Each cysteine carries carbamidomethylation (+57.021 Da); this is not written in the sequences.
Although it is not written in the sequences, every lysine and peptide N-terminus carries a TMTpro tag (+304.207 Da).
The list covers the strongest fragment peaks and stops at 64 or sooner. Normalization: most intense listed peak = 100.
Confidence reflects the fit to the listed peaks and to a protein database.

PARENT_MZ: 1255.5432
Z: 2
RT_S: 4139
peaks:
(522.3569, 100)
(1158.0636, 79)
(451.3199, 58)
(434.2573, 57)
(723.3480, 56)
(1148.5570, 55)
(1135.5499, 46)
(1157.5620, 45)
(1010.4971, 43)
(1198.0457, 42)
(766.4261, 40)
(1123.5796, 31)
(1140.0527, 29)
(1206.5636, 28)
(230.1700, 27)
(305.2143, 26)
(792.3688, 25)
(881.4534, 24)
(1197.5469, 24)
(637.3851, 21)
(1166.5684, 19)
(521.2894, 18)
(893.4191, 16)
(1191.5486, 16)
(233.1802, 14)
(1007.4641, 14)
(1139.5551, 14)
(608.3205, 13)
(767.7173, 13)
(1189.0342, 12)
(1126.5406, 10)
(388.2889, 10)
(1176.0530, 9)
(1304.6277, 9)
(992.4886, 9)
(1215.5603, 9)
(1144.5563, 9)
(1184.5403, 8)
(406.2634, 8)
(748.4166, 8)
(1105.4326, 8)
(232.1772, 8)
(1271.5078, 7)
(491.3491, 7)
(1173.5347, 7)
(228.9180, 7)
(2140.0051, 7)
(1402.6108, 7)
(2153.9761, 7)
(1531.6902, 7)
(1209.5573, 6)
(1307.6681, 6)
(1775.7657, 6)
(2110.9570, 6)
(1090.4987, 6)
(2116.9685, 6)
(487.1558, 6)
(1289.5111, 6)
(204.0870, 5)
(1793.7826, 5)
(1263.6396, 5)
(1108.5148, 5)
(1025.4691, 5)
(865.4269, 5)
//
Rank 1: ESSDS[Phospho]TNTT[Phospho]IEDEDAK - 55%; ESSDS[Phospho]TNT[Phospho]TIEDEDAK - 20%; ESSDST[Phospho]NTT[Phospho]IEDEDAK - 10%; ESSDSTNT[Phospho]T[Phospho]IEDEDAK - 5%
Source protein: Calcium/calmodulin-dependent protein kinase type II subunit beta (Camk2b, P28652)
Residues: 393-408
Fragment assignments for the leading candidate: 305.21 -> tag ion | 406.26 -> a1+ | 434.26 -> b1+ | 451.32 -> y1+ | 521.29 -> b2+ | 522.36 -> y2+ | 608.32 -> b3+ | 637.39 -> y3+ | 723.35 -> b4+ | 748.42 -> y4-H2O+ | 766.43 -> y4+ | 792.37 -> b5-H3PO4+ | 881.45 -> y5+ | 893.42 -> b6-H3PO4+ | 992.49 -> y6-H2O+ | 1007.46 -> b7-H3PO4+ | 1010.50 -> y6+ | 1105.43 -> b7+ | 1108.51 -> b8-H3PO4+ | 1123.58 -> y7+ | 1289.51 -> b9-H3PO4+ | 1307.67 -> y9-H3PO4+ | 1402.61 -> b10-H3PO4+

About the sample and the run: The specimen is from Mus musculus. Conditions of this sample: material: whole brain; time: postnatal day 21; extract: phosphopeptide immunoaffinity enrichment. The digest was prepared with trypsin. Setup: Orbitrap Fusion, HCD.